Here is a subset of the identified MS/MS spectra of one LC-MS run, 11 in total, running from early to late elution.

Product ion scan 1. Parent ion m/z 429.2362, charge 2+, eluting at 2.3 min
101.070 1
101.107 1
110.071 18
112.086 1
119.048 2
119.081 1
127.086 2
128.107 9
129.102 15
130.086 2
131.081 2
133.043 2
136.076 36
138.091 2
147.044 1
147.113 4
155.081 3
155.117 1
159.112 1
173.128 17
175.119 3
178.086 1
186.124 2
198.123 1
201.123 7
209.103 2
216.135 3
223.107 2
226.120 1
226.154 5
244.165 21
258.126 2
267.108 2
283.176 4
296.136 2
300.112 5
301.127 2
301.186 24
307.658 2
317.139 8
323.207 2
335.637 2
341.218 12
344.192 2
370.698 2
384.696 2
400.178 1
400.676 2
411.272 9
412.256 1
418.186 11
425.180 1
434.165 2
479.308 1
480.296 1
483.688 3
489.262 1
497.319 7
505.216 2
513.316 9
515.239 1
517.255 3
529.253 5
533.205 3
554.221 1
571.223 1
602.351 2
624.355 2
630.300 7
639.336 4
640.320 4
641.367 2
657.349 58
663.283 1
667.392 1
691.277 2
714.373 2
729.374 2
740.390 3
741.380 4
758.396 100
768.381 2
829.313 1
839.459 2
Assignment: VTC(+57.02)RPPK, near certain, 99%
Cleavages seen: 6 of 6
Residues whose order the peaks leave open: none
Peak identities: y6 (758.396); y5 (657.349); y2 (244.165); a2 (173.128); y1-H2O (129.102); y3 (341.218); int TC(+57.02)R (418.186); int C(+57.02)R (317.139); y4 (497.319); b2 (201.123); y2-H2O (226.154); y5-NH3 (640.320); y1 (147.113); y6-H2O (740.390); b4 (517.255); imm. C(cam) (133.043); y1-NH3 (130.086); b5^2 (307.658); y3-H2O (323.207); y6-H2O^2 (370.698); imm. R-NH3 (112.086); y4-NH3 (480.296); int TC(+57.02)R-H2O (400.178); int TC(+57.02)RP (515.239); imm. K (101.107); a4 (489.262); y4-H2O (479.308)

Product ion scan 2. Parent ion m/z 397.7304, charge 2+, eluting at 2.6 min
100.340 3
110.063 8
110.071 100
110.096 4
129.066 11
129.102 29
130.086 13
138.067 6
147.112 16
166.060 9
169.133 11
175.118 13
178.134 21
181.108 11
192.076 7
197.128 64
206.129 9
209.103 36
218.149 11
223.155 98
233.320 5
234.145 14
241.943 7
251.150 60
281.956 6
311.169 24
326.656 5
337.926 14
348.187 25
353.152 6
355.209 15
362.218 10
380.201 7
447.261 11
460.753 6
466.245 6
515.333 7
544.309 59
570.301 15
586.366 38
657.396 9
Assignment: HLPVNSK, very likely, 85% or HIPVNSK, long shot, 10%
The I/L forms fit the peaks equally well.
Cleavages seen: 6 of 6
Residues whose order the peaks leave open: none
Peak identities (best match): imm. H (110.071); a2 (223.155); int PV (197.128); b2 (251.150); y5 (544.309); y1-H2O (129.102); y3 (348.187); int PVN (311.169); y1 (147.112); y2 (234.145); y1-NH3 (130.086); int PV-CO (169.133); y4 (447.261); y6 (657.396)

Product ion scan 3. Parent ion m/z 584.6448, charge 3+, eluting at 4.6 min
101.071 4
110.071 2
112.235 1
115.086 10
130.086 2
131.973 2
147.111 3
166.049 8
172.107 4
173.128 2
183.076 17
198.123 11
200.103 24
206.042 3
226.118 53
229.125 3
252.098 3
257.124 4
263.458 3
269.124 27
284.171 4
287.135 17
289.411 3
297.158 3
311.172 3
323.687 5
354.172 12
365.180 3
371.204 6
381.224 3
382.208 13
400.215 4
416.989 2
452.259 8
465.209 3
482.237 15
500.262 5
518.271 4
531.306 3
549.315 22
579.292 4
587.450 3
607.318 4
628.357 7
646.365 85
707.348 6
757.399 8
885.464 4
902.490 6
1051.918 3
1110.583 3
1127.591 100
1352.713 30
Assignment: AQSLPQPQQQPPPAHK, near certain, 99%
Cleavages seen: 10 of 15
Residues whose order the peaks leave open: A1-Q2, P5-Q6, P7-Q8, P13-A14
Peak identities: y10 (1127.591); y6 (646.365); int PQ (226.118); y12 (1352.713); b3-H2O (269.124); b2 (200.103); y5 (549.315); b3 (287.135); b2-NH3 (183.076); int QPQQ (482.237); b4-H2O (382.208); int PQ-CO (198.123); y7-NH3 (757.399); y4 (452.259); int PQPQQQ (707.348); y8 (902.490); y6^2 (323.687); int PPPAH (500.262); imm. Q (101.071); y2 (284.171); y8-NH3 (885.464); int QQ (257.124); b6-H2O (607.318); b4 (400.215); a2 (172.107); y1 (147.111); y10-NH3 (1110.583); imm. H (110.071); y1-NH3 (130.086)

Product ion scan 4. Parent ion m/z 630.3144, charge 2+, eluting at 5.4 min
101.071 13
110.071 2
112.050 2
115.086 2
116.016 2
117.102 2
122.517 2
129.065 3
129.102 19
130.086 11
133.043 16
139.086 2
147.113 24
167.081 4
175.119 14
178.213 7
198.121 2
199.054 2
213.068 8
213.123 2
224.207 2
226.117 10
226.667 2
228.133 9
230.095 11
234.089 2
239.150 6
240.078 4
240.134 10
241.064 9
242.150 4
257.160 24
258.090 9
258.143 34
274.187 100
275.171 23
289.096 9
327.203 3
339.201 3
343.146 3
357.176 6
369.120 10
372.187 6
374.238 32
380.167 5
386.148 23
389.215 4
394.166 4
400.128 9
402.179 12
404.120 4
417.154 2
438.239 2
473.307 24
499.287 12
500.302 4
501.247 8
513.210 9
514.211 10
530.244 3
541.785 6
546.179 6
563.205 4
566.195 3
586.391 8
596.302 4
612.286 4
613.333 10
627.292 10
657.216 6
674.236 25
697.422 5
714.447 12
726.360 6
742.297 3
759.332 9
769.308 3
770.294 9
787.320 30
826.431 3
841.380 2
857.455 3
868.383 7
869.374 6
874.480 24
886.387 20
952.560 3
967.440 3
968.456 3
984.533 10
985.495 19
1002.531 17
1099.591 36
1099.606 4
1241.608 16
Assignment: C(+57.02)PQC(+57.02)QIVVQK, near certain, 99%
Cleavages seen: 9 of 9
Residues whose order the peaks leave open: none
Peak identities: y9 (1099.591); y2-NH3 (258.143); y3 (374.238); b6 (787.320); b5 (674.236); y7 (874.480); y1 (147.113); y2-H2O (257.160); y4 (473.307); y2 (275.171); b3 (386.148); b7 (886.387); y1-H2O (129.102); y8 (1002.531); a1 (133.043); imm. Q (101.071); int C(+57.02)QI (402.179); y6 (714.447); a2 (230.095); y1-NH3 (130.086); int PQC(+57.02)QI (627.292); b3-NH3 (369.120); int PQ (226.117); int VQ (228.133); b2 (258.090); b6-NH3 (770.294); int QC(+57.02) (289.096); int C(+57.02)QIV (501.247); y5 (586.391); b7-H2O (868.383); b5-NH3 (657.216); b4 (546.179); y9-NH3^2 (541.785); int PQC(+57.02)QIV (726.360); y6-NH3 (697.422); b2-H2O (240.078); int QI (242.150); b6-H2O (769.308); b8-H2O (967.440); y7-NH3 (857.455); int VVQ (327.203); int QC(+57.02)Q (417.154); int PQ-CO (198.121)

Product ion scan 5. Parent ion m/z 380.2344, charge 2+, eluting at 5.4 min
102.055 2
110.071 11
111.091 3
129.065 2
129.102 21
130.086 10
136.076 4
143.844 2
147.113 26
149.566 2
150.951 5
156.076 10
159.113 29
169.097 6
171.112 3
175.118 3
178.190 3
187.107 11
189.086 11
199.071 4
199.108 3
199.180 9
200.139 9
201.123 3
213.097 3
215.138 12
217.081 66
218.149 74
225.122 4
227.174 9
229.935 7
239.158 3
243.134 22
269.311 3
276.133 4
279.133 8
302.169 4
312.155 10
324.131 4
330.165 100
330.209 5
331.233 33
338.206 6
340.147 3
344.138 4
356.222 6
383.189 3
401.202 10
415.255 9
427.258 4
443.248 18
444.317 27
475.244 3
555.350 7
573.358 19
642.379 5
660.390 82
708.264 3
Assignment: VSELIAK, near certain, 99%
Cleavages seen: 6 of 6
Residues whose order the peaks leave open: none
Peak identities: int SEL (330.165); y6 (660.390); y2 (218.149); int SE (217.081); y3 (331.233); a2 (159.113); y4 (444.317); y1 (147.113); int EL (243.134); y1-H2O (129.102); y5 (573.358); int SELI (443.248); int EL-CO (215.138); int SE-CO (189.086); b2 (187.107); y1-NH3 (130.086); int SEL-H2O (312.155); int LI-CO (199.180); int LI (227.174); y2-H2O (200.139); y5-H2O (555.350); b2-H2O (169.097); y6-H2O (642.379); int SE-H2O (199.071); int EL-H2O (225.122); y2-NH3 (201.123); imm. E (102.055)

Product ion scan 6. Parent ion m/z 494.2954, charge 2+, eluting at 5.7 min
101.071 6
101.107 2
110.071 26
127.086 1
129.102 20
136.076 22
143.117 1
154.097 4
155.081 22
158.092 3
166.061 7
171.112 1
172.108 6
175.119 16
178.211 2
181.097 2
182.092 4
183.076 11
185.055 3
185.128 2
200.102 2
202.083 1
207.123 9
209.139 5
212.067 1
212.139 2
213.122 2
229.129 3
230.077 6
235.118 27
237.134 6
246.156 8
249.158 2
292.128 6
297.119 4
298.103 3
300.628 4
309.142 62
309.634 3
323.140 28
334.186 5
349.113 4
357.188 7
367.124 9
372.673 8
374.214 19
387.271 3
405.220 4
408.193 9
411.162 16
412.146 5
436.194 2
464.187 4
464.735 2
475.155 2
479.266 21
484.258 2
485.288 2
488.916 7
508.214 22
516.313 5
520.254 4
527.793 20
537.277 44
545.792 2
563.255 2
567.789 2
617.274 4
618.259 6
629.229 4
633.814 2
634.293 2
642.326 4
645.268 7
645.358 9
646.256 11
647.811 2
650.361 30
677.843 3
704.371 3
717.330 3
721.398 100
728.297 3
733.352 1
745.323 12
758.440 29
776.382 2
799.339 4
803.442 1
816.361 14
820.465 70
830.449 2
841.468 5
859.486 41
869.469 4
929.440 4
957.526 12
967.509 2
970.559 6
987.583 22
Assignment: KTLEEIVR, very likely, 90%
Cleavages seen: 6 of 7
Residues whose order the peaks leave open: I6-V7
Peak identities: y7 (859.486); y6 (758.440); precursor (987.583); y1 (175.119); y5 (645.358); y4 (516.313); y1-NH3 (158.092); y3 (387.271); precursor-H2O^2 (485.288); b2-NH3 (213.122); b2-H2O (212.139); a1 (101.107)

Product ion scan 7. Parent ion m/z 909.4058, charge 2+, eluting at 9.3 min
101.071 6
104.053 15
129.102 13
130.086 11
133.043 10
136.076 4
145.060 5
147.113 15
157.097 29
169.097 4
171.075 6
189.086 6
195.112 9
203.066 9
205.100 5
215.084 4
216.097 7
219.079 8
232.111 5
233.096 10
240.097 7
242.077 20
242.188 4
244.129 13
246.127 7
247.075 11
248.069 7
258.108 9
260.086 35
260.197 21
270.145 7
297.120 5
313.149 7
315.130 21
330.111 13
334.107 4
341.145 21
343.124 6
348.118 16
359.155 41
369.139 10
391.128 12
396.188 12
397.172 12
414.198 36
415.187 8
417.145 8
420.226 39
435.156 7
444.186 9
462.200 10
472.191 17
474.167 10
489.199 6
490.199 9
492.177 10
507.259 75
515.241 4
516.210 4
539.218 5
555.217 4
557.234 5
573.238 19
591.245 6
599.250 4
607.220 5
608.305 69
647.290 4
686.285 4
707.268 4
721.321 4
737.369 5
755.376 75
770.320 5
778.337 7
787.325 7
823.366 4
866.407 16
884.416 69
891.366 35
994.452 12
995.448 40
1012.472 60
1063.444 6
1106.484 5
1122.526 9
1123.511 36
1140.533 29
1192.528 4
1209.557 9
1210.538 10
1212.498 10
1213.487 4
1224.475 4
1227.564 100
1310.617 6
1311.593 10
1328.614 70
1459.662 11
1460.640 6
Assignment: VGSDMTSQQEFTSC(+57.02)LK, near certain, 99%
Cleavages seen: 14 of 15
Residues whose order the peaks leave open: V1-G2
Peak identities: y10 (1227.564); y4 (507.259); y6 (755.376); y11 (1328.614); y5 (608.305); y7 (884.416); y8 (1012.472); b4 (359.155); y8-NH3 (995.448); y3 (420.226); y9-NH3 (1123.511); int GSD (260.086); y9 (1140.533); b2 (157.097); b4-H2O (341.145); y2 (260.197); int GSD-H2O (242.077); b6-H2O (573.238); b5-H2O (472.191); y7-H2O (866.407); y1 (147.113); imm. M (104.053); a2 (129.102); b3 (244.129); int GSDM (391.128); int DM (247.075); y1-NH3 (130.086); y12 (1459.662); y10-NH3 (1210.538); a5 (462.200); imm. C(cam) (133.043); y11-NH3 (1311.593); int MT (233.096); b5 (490.199); int QE (258.108); y9-H2O (1122.526); int SD (203.066); y10-H2O (1209.557); int DM-CO (219.079); int QE-H2O (240.097); int SQ (216.097); int SDMT (435.156); int SC(+57.02) (248.069); b6 (591.245); int TS-H2O (171.075); b10 (1063.444); int TS (189.086); imm. Q (101.071); int GS (145.060); int MT-CO (205.100); y6-H2O (737.369); int SDM (334.107); int MT-H2O (215.084); y2-H2O (242.188); y12-H2O^2 (721.321)

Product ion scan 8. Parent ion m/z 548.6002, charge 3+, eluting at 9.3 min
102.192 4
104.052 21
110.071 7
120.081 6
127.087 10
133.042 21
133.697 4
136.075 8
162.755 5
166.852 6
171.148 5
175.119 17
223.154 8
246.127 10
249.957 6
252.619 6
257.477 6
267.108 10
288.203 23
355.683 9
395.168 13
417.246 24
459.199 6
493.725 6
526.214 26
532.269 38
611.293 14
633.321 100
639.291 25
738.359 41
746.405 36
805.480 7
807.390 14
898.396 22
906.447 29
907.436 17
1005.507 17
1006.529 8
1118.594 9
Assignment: MQEHIVC(+57.02)LTDEIR, near certain, 99%
Cleavages seen: 9 of 12
Residues whose order the peaks leave open: M1-H4
Peak identities: y5 (633.321); b6 (738.359); y4 (532.269); y6 (746.405); y7 (906.447); b4 (526.214); b5 (639.291); y3 (417.246); y2 (288.203); b7 (898.396); imm. M (104.052); imm. C(cam) (133.042); y1 (175.119); y8 (1005.507); int QEH (395.168); int EH (267.108); y9 (1118.594); imm. H (110.071)

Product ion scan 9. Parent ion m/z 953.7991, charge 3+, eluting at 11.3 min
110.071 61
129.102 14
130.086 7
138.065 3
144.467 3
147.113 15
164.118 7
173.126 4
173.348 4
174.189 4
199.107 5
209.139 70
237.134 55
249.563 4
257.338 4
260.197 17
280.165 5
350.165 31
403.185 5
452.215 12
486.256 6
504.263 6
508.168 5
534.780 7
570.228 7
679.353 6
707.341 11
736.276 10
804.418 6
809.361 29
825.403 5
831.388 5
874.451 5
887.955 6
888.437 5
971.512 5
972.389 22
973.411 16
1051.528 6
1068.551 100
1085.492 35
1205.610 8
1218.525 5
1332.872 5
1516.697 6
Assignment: HVMSDSSLDLPTVSGQHPPAADIEDLK, very likely, 90%
Cleavages seen: 10 of 26
Residues whose order the peaks leave open: H1-V2, M3-D5, S6-L10, P11-Q16, A20-I23, E24-D25
Peak identities: y10 (1068.551); a2 (209.139); imm. H (110.071); b2 (237.134); b10 (1085.492); b3-H2O (350.165); y2 (260.197); y1 (147.113); y1-H2O (129.102); int PPAAD (452.215); y11 (1205.610); y1-NH3 (130.086); y10^2 (534.780); b5 (570.228); y9^2 (486.256); y4 (504.263); y10-NH3 (1051.528); y17^2 (887.955); y9 (971.512); y8 (874.451); int PT (199.107)

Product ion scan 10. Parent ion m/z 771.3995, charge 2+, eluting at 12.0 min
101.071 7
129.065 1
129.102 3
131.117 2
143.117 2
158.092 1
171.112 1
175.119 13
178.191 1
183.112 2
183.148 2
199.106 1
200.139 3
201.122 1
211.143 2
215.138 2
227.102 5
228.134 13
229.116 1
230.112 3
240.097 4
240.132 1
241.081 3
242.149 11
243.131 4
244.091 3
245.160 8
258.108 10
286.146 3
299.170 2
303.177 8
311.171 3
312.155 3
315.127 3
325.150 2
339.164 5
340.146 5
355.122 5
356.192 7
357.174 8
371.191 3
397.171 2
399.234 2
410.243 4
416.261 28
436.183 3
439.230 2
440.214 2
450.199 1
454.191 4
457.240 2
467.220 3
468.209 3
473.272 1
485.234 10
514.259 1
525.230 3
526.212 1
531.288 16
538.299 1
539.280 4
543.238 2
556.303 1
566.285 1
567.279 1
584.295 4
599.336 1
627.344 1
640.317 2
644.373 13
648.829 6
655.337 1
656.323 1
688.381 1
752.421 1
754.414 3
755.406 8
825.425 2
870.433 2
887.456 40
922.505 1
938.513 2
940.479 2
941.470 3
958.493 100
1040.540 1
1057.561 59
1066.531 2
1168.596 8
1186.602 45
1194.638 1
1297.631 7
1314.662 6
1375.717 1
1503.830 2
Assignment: GGLQEVADQLDLQR, near certain, 99%
Cleavages seen: 10 of 13
Residues whose order the peaks leave open: G1-L3, D8-Q9
Peak identities: y8 (958.493); y9 (1057.561); y10 (1186.602); y7 (887.456); y3 (416.261); y4 (531.288); y5 (644.373); b3 (228.134); y1 (175.119); int LQ (242.149); int QE (258.108); b5 (485.234); int QEV (357.174); y10-H2O (1168.596); y2 (303.177); y6-NH3 (755.406); imm. Q (101.071); b4 (356.192); y11-NH3 (1297.631); y11 (1314.662); y11-H2O^2 (648.829); b4-NH3 (339.164); int QE-H2O (240.097); b5-H2O (467.220); int DQ (244.091); int LQE (371.191); b5-NH3 (468.209); y8-NH3 (941.470); int ADQ (315.127); a3 (200.139); int QE-CO (230.112); y6-H2O (754.414); y7-NH3 (870.433); a5 (457.240); int GLQ (299.170); y3-NH3 (399.234); y8-H2O (940.479); int GL-CO (143.117); int GL (171.112); b6-NH3 (567.279); y1-NH3 (158.092); y5-NH3 (627.344); int EV-CO (201.122); b7 (655.337); int EV (229.116); y4-NH3 (514.259); y9-NH3 (1040.540)

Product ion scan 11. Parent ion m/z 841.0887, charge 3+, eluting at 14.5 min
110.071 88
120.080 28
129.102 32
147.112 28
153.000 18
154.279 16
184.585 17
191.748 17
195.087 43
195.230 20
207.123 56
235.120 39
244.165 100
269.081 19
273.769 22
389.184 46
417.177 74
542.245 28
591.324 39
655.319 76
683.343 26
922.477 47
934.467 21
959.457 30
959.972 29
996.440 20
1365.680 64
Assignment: HGM(+15.99)SLLPGLPHPYSDLADVFNPK, very likely, 90%
Cleavages seen: 8 of 22
Residues whose order the peaks leave open: H1-G2, M3-L5, P7-L9, P10-H11, P12-D18, V19-N21
Peak identities: y2 (244.165); imm. H (110.071); b6 (655.319); y12 (1365.680); int PH-CO (207.123); b9 (922.477); b2 (195.087); int PH (235.120); b6-CH4SO (591.324); y1-H2O (129.102); b18^2 (959.457); b5 (542.245); y1 (147.112); imm. F (120.080); y12^2 (683.343)

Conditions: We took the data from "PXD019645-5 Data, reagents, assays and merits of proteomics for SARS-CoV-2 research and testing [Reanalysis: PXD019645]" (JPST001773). Protease: trypsin. Spectrometer: Orbitrap Fusion Lumos.